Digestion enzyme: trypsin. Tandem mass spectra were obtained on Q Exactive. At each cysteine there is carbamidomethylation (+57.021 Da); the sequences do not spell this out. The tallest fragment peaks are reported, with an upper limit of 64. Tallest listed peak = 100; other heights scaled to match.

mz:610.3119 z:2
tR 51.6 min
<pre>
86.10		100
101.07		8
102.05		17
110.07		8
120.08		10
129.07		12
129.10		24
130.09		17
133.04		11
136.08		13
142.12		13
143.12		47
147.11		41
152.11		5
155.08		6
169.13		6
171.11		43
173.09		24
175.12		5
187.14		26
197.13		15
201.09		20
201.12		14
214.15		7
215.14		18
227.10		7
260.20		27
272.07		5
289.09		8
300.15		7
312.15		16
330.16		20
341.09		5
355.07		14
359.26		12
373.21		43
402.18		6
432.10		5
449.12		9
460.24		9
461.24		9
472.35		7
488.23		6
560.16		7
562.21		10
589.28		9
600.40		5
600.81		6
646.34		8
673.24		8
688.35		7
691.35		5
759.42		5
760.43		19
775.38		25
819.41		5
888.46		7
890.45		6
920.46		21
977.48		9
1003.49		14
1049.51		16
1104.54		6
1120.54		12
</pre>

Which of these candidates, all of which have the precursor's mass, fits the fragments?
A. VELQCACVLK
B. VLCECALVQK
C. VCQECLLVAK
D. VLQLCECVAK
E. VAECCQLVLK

The answer is VAECCQLVLK, option E. Looking at matched b and y ions, we get 4 for A, 2 for B, 2 for C, 2 for D and 11 for E.

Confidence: 99%
Identified fragments:
Imm-L/I 86.10
Imm-Q 101.07
Imm-E 102.05
y1-H2O 129.10
y1-NH3 130.09
Imm-C(cam) 133.04
a2 143.12
y1 147.11
b2 171.11
AE-CO internal 173.09
AE internal 201.09
y2 260.20
CQ internal 289.09
b3 300.15
y3 359.26
CQL internal 402.18
CCQ internal 449.12
y4 472.35
CCQL internal 562.21
y5 600.40
y6 760.43
y7 920.46
y8 1049.51
y9 1120.54